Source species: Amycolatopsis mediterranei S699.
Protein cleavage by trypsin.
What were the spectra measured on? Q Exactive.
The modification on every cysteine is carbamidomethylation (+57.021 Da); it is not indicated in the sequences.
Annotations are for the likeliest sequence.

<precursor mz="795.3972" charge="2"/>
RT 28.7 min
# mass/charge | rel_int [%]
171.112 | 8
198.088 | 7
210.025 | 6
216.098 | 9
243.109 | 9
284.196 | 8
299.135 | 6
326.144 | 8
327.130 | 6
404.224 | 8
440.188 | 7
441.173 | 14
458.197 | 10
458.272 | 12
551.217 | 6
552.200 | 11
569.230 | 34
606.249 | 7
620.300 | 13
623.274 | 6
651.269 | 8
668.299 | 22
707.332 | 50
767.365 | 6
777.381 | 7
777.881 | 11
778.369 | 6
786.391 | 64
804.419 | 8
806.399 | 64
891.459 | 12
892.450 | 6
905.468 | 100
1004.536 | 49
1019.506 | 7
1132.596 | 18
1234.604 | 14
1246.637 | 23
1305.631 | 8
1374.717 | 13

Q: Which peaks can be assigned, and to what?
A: 404.224 is y4, 620.300 is y6, 707.332 is y7, 806.399 is y8, 905.468 is y9, 1004.536 is y10, 1132.596 is y11, 1246.637 is y12, 216.098 is b2, 458.197 is b5, 198.088 is b2-H2O, 326.144 is b4-H2O, 327.130 is b4-NH3, 440.188 is b5-H2O, 441.173 is b5-NH3, 569.230 is b6-NH3, 668.299 is b7-NH3, 767.365 is b8-NH3, 786.391 is p-H2O++, 243.109 is NQ internal

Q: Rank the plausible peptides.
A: {"QSGANQVVVSSETAGR": 0.99}
Further peaks fit a co-eluting peptide: AVIAGGTQSSSTAPVSR (2+), giving 171.112 is b2, 284.196 is b3, 458.272 is y4, 804.419 is y8, 1019.506 is y10, 1234.604 is y13, 1305.631 is y14